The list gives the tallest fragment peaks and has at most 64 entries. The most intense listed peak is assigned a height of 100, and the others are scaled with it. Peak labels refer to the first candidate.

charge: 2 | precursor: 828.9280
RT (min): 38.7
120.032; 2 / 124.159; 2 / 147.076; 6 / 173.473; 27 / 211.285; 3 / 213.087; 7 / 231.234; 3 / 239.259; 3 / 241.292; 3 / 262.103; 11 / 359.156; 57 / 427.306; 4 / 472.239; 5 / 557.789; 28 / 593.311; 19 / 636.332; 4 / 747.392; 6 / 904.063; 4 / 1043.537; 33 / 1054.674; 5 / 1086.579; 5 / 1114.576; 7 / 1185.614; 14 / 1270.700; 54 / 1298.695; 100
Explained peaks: y1 +Q at 147.076, y2 +D at 262.103, y3 +P at 359.156, y4 +L at 472.239, b7 at 593.311, b9 +PG at 747.392, b13 at 1043.537, b14 +A at 1114.576, b14++ at 557.789, b15 +A at 1185.614, b16 +L at 1298.695, a14 at 1086.579, a16 at 1270.700, internal-PD at 213.087
Suggested sequence: RPGPGAGPGPAAGAALPDQ 90%
Calculated mass: 1655.8380 Da; Precursor error: +2.1 ppm; Bonds covered: 8 of 18; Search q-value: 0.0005; Neutral mass: 1655.841 Da

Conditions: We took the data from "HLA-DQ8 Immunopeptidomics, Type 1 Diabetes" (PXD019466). Sampled organism(s): Homo sapiens. Recorded for this sample: material: B lymphoblastoid cells (EBV-transformed), HLA-DQ8 immunopurified peptides; extract: anti-HLA-DQ immunoaffinity, acid elution. No protease was added before measurement. What were the spectra measured on? Orbitrap Fusion.